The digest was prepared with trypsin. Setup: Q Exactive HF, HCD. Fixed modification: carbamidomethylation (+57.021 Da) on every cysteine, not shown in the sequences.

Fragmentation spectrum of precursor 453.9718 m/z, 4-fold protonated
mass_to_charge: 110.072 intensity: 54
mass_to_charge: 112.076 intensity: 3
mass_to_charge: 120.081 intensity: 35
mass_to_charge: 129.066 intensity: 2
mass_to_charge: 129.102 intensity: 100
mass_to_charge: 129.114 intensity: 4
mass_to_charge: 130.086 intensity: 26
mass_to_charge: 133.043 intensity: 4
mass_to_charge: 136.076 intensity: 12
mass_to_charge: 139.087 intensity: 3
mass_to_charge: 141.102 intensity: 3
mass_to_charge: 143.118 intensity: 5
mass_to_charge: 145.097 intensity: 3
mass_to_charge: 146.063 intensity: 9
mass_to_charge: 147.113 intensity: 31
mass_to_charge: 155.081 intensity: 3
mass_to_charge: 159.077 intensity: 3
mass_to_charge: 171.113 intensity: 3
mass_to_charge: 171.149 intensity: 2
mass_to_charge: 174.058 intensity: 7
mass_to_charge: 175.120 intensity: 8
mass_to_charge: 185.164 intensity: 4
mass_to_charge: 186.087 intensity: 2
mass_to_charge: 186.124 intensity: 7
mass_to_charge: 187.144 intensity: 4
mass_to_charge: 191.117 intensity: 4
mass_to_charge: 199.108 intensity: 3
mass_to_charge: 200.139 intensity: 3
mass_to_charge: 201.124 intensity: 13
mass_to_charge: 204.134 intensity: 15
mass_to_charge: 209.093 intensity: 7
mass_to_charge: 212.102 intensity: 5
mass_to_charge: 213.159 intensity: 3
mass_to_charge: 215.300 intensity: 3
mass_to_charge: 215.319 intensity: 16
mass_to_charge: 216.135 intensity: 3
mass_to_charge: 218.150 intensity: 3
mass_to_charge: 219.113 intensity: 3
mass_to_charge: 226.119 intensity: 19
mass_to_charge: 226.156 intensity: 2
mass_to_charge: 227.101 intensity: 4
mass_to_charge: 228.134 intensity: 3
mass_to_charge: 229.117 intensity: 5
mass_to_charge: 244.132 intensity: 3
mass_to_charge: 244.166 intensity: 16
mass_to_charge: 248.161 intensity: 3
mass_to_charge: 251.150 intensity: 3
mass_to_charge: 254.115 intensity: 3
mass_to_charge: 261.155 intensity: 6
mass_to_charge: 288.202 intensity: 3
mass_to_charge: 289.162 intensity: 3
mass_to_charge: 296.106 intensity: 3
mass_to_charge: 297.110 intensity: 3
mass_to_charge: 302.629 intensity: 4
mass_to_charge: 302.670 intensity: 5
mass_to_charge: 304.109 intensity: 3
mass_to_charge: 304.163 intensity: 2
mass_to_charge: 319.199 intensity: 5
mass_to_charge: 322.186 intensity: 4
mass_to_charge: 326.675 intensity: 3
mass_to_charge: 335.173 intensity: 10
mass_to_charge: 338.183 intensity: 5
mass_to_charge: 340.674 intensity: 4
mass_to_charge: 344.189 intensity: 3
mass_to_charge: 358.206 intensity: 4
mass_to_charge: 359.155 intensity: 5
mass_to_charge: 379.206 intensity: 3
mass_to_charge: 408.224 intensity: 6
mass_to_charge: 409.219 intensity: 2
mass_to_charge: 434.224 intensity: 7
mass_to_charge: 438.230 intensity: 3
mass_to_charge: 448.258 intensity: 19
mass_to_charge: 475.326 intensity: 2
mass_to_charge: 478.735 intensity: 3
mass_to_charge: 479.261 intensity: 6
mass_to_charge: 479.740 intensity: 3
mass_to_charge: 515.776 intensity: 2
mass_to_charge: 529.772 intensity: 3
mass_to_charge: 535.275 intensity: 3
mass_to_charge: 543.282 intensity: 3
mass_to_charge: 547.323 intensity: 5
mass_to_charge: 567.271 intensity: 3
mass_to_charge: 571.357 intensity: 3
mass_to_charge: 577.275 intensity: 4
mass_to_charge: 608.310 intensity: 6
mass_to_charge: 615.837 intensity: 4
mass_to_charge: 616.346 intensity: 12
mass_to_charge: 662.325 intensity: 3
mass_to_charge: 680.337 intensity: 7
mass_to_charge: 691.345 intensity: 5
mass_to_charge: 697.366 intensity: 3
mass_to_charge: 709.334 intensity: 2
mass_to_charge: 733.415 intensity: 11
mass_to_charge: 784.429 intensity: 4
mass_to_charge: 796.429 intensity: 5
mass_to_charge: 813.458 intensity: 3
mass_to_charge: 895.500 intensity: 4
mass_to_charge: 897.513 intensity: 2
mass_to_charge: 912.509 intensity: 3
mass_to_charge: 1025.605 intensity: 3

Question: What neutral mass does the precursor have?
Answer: The neutral mass is 1811.858 Da, from (m/z − 1.00728) × 4.

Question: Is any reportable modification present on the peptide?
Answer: Yes, the following: oxidation on M11.

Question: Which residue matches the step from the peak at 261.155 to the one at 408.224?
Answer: The observed gap, 147.069, agrees with the residue mass of phenylalanine (F), 147.068.

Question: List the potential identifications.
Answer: DKDLAHIGAHM(+15.99)EAFNK (near certain, 99%)

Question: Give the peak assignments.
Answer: 110.072 -> H immonium; 120.081 -> F immonium; 129.102 -> y1-H2O; 130.086 -> y1-NH3; 147.113 -> y1; 216.135 -> a2; 226.119 -> b2-H2O; 227.101 -> b2-NH3; 244.132 -> b2; 261.155 -> y2; 322.186 -> internal-LAH; 340.674 -> b6^2+; 359.155 -> b3; 379.206 -> internal-AHIG; 408.224 -> y3; 479.261 -> y4; 529.772 -> b10^2+; 535.275 -> y10-CH4SO^2+; 543.282 -> b5; 567.271 -> y10^2+; 608.310 -> y5; 662.325 -> b6-H2O; 680.337 -> b6; 691.345 -> y6-CH4SO

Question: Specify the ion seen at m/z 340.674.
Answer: The peak at m/z 340.674 is the ion b6^2+, which here means the first 6 residues (DKDLAH), charge 2+.